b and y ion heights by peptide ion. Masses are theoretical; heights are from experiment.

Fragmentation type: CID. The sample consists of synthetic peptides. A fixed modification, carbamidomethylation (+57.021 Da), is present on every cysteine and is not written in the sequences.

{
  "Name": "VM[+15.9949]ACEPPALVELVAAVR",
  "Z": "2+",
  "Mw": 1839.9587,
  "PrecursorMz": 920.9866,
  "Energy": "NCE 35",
  "msms": [[274.187, 1, "y2"], [318.148, 2, "b3"], [345.224, 1, "y3"], [416.262, 5, "y4"], [478.179, 4, "b4"], [485.308, 1, "y9++"], [515.330, 3, "y5"], [569.353, 1, "y11++"], [607.221, 19, "b5"], [617.880, 9, "y12++"], [628.414, 2, "y6"], [682.401, 1, "y13++"], [704.274, 1, "b6"], [757.457, 6, "y7"], [762.416, 1, "y14++"], [797.935, 4, "y15++"], [801.327, 1, "b7"], [856.525, 6, "y8"], [871.452, 2, "y16++"], [872.364, 3, "b8"], [969.609, 5, "y9"], [985.448, 3, "b9"], [1040.646, 1, "y10"], [1084.517, 4, "b10"], [1137.699, 6, "y11"], [1213.559, 1, "b11"], [1234.752, 100, "y12"], [1326.643, 2, "b12"], [1363.794, 13, "y13"], [1425.712, 6, "b13"], [1496.749, 2, "b14"], [1523.825, 4, "y14"], [1567.786, 2, "b15"], [1594.862, 11, "y15"], [1666.854, 4, "b16"]]
}

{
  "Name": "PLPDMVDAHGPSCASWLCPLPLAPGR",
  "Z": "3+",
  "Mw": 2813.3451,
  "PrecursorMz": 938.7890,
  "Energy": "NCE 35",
  "msms": [[305.687, 3, "y6++"], [329.193, 14, "y3"], [362.229, 1, "y7++"], [400.230, 6, "y4"], [410.756, 2, "y8++"], [423.224, 3, "b4"], [488.731, 1, "b9++"], [490.771, 6, "y9++"], [513.314, 3, "y5"], [517.242, 1, "b10++"], [547.313, 2, "y10++"], [554.264, 3, "b5"], [565.769, 2, "b11++"], [609.285, 2, "b12++"], [610.367, 42, "y6"], [640.353, 4, "y11++"], [653.333, 6, "b6"], [683.869, 4, "y12++"], [689.300, 2, "b13++"], [719.387, 3, "y13++"], [723.451, 6, "y7"], [724.818, 6, "b14++"], [768.334, 15, "b15++"], [768.360, 15, "b7"], [820.504, 99, "y8"], [839.397, 7, "b8"], [842.919, 4, "y15++"], [861.374, 26, "b16++"], [917.916, 54, "b17++"], [919.956, 18, "y17++"], [976.456, 9, "b9"], [980.535, 55, "y9"], [997.932, 67, "b18++"], [1024.004, 7, "y19++"], [1033.477, 5, "b10"], [1046.458, 5, "b19++"], [1081.517, 12, "y20++"], [1093.619, 23, "y10"], [1103.000, 41, "b20++"], [1130.530, 8, "b11"], [1131.051, 8, "y21++"], [1151.526, 4, "b21++"], [1196.572, 13, "y22++"], [1208.068, 6, "b22++"], [1217.562, 4, "b12"], [1243.587, 49, "b23++"], [1254.085, 1, "y23++"], [1279.698, 4, "y11"], [1292.113, 3, "b24++"], [1302.611, 100, "y24++"], [1320.624, 3, "b25++"], [1366.730, 5, "y12"], [1377.593, 2, "b13"], [1437.767, 1, "y13"], [1448.630, 4, "b14"], [1535.662, 2, "b15"], [1597.798, 1, "y14"], [1721.741, 2, "b16"], [1781.883, 1, "y16"], [1834.825, 4, "b17"], [1838.904, 1, "y17"], [1994.856, 1, "b18"]]
}

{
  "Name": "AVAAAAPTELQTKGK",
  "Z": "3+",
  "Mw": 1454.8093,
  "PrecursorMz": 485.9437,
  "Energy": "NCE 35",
  "msms": [[171.113, 5, "b2"], [204.134, 1, "y2"], [217.142, 1, "y4++"], [242.150, 1, "b3"], [313.187, 2, "b4"], [337.713, 1, "y6++"], [384.224, 1, "b5"], [402.235, 1, "y7++"], [452.759, 1, "y8++"], [455.261, 1, "b6"], [501.285, 1, "y9++"], [536.803, 2, "y10++"], [572.322, 7, "y11++"], [607.841, 9, "y12++"], [626.848, 1, "b13++"], [643.359, 100, "y13++"], [655.359, 1, "b14++"], [692.893, 1, "y14++"], [904.510, 1, "y8"]]
}

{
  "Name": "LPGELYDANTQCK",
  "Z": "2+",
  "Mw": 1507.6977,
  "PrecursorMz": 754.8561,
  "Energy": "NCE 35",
  "msms": [[268.166, 1, "b3"], [307.143, 7, "y2"], [361.169, 1, "y6++"], [397.208, 19, "b4"], [435.202, 3, "y3"], [500.214, 1, "y8++"], [510.292, 8, "b5"], [536.250, 8, "y4"], [556.756, 1, "y9++"], [621.277, 1, "y10++"], [649.788, 1, "y11++"], [650.293, 10, "y5"], [673.356, 7, "b6"], [698.314, 100, "y12++"], [721.330, 29, "y6"], [788.383, 14, "b7"], [836.357, 34, "y7"], [859.420, 3, "b8"], [973.463, 3, "b9"], [999.420, 54, "y8"], [1074.510, 1, "b10"], [1112.504, 27, "y9"], [1202.569, 3, "b11"], [1241.547, 3, "y10"], [1298.568, 17, "y11"], [1362.599, 1, "b12"], [1395.621, 2, "y12"]]
}

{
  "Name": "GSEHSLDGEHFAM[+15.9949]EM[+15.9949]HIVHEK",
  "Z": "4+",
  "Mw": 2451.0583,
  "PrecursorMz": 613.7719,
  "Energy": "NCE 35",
  "msms": [[206.085, 1, "b4++"], [207.111, 1, "y3++"], [209.127, 1, "y5+++"], [254.813, 1, "y6+++"], [274.103, 6, "b3"], [276.155, 5, "y2"], [306.143, 1, "b6++"], [313.187, 1, "y5++"], [350.481, 12, "b10+++"], [381.716, 4, "y6++"], [392.167, 1, "b8++"], [395.851, 3, "y9+++"], [399.504, 3, "b11+++"], [411.162, 5, "b4"], [413.214, 5, "y3"], [419.530, 1, "y10+++"], [423.183, 5, "b12+++"], [455.234, 16, "y7++"], [456.688, 4, "b9++"], [468.553, 3, "y11+++"], [472.195, 3, "b13+++"], [498.194, 4, "b5"], [512.283, 20, "y4"], [514.239, 18, "y12+++"], [515.209, 8, "b14+++"], [525.218, 14, "b10++"], [557.254, 15, "y13+++"], [576.261, 88, "y14+++"], [593.273, 100, "y9++"], [609.907, 1, "b16+++"], [614.603, 1, "y15+++"], [625.367, 8, "y5"], [628.792, 10, "y10++"], [634.271, 5, "b12++"], [647.602, 10, "b17+++"], [652.298, 6, "y16+++"], [680.624, 4, "b18+++"], [681.308, 24, "y17+++"], [702.326, 19, "y11++"], [707.788, 4, "b13++"], [726.305, 62, "b7"], [726.311, 62, "b19+++"], [762.426, 6, "y6"], [769.325, 23, "b20+++"], [770.009, 17, "y19+++"], [770.855, 9, "y12++"], [772.310, 16, "b14++"], [783.327, 5, "b8"], [799.020, 6, "y20+++"], [835.377, 11, "y13++"], [845.827, 3, "b15++"], [863.887, 3, "y14++"], [909.461, 3, "y7"], [912.369, 9, "b9"], [914.357, 6, "b16++"], [921.401, 2, "y15++"], [970.899, 2, "b17++"], [977.943, 1, "y16++"], [1020.433, 3, "b18++"], [1021.459, 5, "y17++"], [1038.504, 1, "y8"], [1049.428, 2, "b10"], [1088.962, 1, "b19++"], [1089.988, 1, "y18++"], [1185.539, 1, "y9"], [1196.497, 1, "b11"], [1198.026, 1, "y20++"], [1403.645, 1, "y11"]]
}